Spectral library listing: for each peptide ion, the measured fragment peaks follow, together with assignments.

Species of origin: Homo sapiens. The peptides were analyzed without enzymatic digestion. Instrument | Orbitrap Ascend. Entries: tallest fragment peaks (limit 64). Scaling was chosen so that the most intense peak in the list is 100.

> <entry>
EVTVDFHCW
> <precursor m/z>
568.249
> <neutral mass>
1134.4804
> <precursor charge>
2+
      M/Z    I(rel)       ion
  110.071        11     Imm-H
  120.081        83     Imm-F
  129.102         8
  130.065         8
  133.086        21
  136.076        30
  140.071        13
  159.092        32     Imm-W
  166.086        46
  173.129        26
  177.103        12
  177.112         8
  182.082         9
  183.113        20
  185.092        15
  185.165        10
  188.071        62
  195.077         9
  201.123        40       a2+
  203.082        12
  203.103         9
  205.097        26       y1+
  213.087        14
  214.119         8
  215.139         8
  217.082        11
  221.092        12
  223.108        34
  229.119        10       b2+
  231.098        11
  233.165        11
  243.135        10
  256.166         9
  292.130        17
  312.156        22   b3-H2O+
  313.155        14
  380.155        13
  400.162        11 internal-DFH
  463.189        10
  486.192        42
  495.199        16
  504.214         8
  550.722        10
  559.727        73 parent-NH3++
  579.325        39
  692.412        37
  707.261        28       y5+
  746.391        10
  782.414        17
  800.415        10
  806.332        16       y6+
  806.453       100
  817.420        12
  867.505        16
  885.517        12
  895.501        28
  905.521        77
  907.372        35       y7+
  913.515        28
  922.431        17
  931.462        12
  952.522        24
  970.529         9
 1006.573        11
$$$$
How sure: secure, 99%

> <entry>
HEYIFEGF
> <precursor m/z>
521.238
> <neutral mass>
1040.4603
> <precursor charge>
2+
      M/Z    I(rel)       ion
  110.071         7     Imm-H
  120.081        75     Imm-F
  129.102         6
  130.065         6
  133.086         6
  136.076        20     Imm-Y
  146.060         6
  149.045        13
  159.092        18
  165.055        12
  166.086        44       y1+
  173.129        11
  177.103        12
  182.081        15
  188.071        89
  191.118         5
  201.123         6
  205.097        35
  215.139         7
  216.113        15
  223.064         8
  223.108        28       y2+
  244.108        17
  245.077         5
  253.118         5
  262.119        80
  263.154         9
  267.109         8       b2+
  281.051        38
  299.062        10
  359.113         6
  399.235        22
  412.162         7   b3-H2O+
  417.035        15
  430.172        10       b3+
  447.192         6
  543.256        21       b4+
  565.088        43
  601.110        13
  620.385         5
  638.398        19
  642.362         8
  648.380        20
  662.330         7       a5+
  666.394        52
  690.328        11       b5+
  725.419         5
  733.471        14
  747.231         7
  751.483        57
  760.446         5
  761.469        27
  776.443         6
  779.478       100
  788.450        14
  798.474        10
  808.507         6
  818.486        18
  819.371        16       b6+
  831.489         8
  836.499        69
  859.487        29
  868.473         9
  876.392        11       b7+
$$$$
How sure: secure, 99%

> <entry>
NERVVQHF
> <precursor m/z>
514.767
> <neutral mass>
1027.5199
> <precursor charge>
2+
      M/Z    I(rel)       ion
  110.071        14     Imm-H
  120.081         2     Imm-F
  156.077         1
  198.076         1
  285.134         1   y2-H2O+
  303.145        10       y2+
  340.114         1
  342.167         1
  370.161         5
  400.194         2       b3+
  423.716         2  b7-NH3++
  427.182         2
  499.263         1       b4+
  505.761         2 parent-H2O++
  570.335         2       a5+
  598.332         7       b5+
  615.359         1
  698.391         5       a6+
  709.366         1   b6-NH3+
  726.390        42       b6+
  785.441         1       y6+
  818.427         3
  835.454        12       a7+
  863.449        20       b7+
  881.464        16
  982.522         2
 1011.502        11
 1028.527       100   parent+
 1029.406         1
$$$$
How sure: secure, 99%

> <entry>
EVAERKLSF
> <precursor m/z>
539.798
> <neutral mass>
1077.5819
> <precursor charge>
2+
      M/Z    I(rel)       ion
  120.081         4     Imm-F
  129.102         5
  136.076         4
  165.055         2
  166.086         5       y1+
  182.081         4
  183.113         7
  187.108         6
  201.087         1
  201.124        25       a2+
  209.092         1
  211.108         2   b2-H2O+
  229.118         7       b2+
  253.118         8       y2+
  325.703         1      y5++
  366.168         1
  405.239         2
  409.218         1
  435.273         1
  475.780         1
  517.296         1
  650.400         4       y5+
  651.347         5
  685.402         2       a6+
  695.385         4   b6-H2O+
  713.395         2       b6+
  722.385         6
  736.361         1
  744.370         2
  748.434         1
  779.445         3       y6+
  780.454         4
  790.455         6
  808.468         9   b7-H2O+
  826.481         7       b7+
  832.470         1   y7-H2O+
  850.479        34       y7+
  851.423        10
  864.415         6
  867.504         4
  872.426         1
  879.480         9
  895.501         4   b8-H2O+
  897.535         3
  913.512         9       b8+
  931.523         4
  949.557         5
  950.517        11
  962.462         1
  980.473         3
 1014.573         2
 1043.567         3
 1060.579        51
 1078.592       100   parent+
$$$$
How sure: secure, 99%

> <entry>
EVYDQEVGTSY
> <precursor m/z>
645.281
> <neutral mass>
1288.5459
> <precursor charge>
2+
      M/Z    I(rel)       ion
  119.049         9
  123.044         5
  136.076        71     Imm-Y
  141.066         6
  147.044         5
  161.093         3
  165.055        31
  182.081        66       y1+
  183.113        21
  201.124        47       a2+
  211.108         6   b2-H2O+
  223.108        19
  228.098        14
  229.118        11       b2+
  240.134         5
  244.093         9 internal-DQ
  251.102        20   y2-H2O+
  258.108         7 internal-QE
  269.113       100       y2+
  279.098        13 internal-YD
  286.138         3 internal-EVG
  327.166         5
  356.108         6
  357.176         5 internal-QEV
  373.135        12 internal-DQE
  374.170         6   b3-H2O+
  391.161        12
  407.158        13 internal-YDQ
  409.172        15   y4-H2O+
  427.183         6       y4+
  431.684         5
  443.192         4
  446.246         3
  455.179         4
  461.203         4
  469.195         4
  472.203         7 internal-DQEV
  473.165         4
  489.198         8   b4-H2O+
  506.227         3 internal-VYDQ
  507.208         3       b4+
  508.242         3   y5-H2O+
  526.251        10       y5+
  531.278         4
  536.198        16 internal-YDQE
  546.278        11
  567.239         4
  590.245         7
  607.274         6       a5+
  617.254        10   b5-H2O+
  617.352        33
  619.269         4
  635.267        19       b5+
  730.300         4
  746.298        28   b6-H2O+
  764.308        31       b6+
  845.369         6   b7-H2O+
  862.359        11
  863.374        13       b7+
  880.370         4   y8-H2O+
  920.396         5       b8+
  978.698         5
 1003.438         8   b9-H2O+
 1021.445         6       b9+
$$$$
How sure: secure, 99%

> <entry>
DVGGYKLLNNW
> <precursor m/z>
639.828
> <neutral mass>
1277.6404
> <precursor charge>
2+
      M/Z    I(rel)       ion
  120.081         4
  127.086         3
  129.102         6
  130.065         3
  136.076         6     Imm-Y
  142.086         4
  146.060         3
  159.092        35     Imm-W
  169.097         5
  177.112         3
  187.108       100       a2+
  188.071        39
  205.097        12       y1+
  215.103        11       b2+
  229.093         3 internal-NN
  265.164        11
  272.124         3       b3+
  285.087         4
  302.114         7   y2-NH3+
  319.141         6       y2+
  329.146         4       b4+
  406.210         3 internal-GGYK
  416.156         4   y3-NH3+
  433.182         2       y3+
  464.216         3       a5+
  492.210         3       b5+
  501.284         3
  519.293        10
  524.268         4  y9-NH3++
  604.379         2
  620.305         2       b6+
  622.804         5
  627.809         3
  632.375        15
  642.325         4   y5-NH3+
  715.380         5   b7-H2O+
  729.395         3
  733.387        10       b7+
  746.421         9
  770.418         3   y6-NH3+
  787.450         7       y6+
  826.407         4
  843.438         3
  844.430         2
  846.469        14       b8+
  860.463         9
  861.448        12
  933.480         3   y7-NH3+
  950.504         3       y7+
  951.523         2
  960.517        16       b9+
  990.512         4   y8-NH3+
 1002.508         6
 1007.536         2       y8+
 1019.529         4
 1029.526         3
 1030.508         6
 1047.527        22   y9-NH3+
 1057.532         8  b10-NH3+
 1064.554        50       y9+
 1074.557         9      b10+
 1075.545        27
 1261.617        18
 1278.615         8
$$$$
How sure: secure, 99%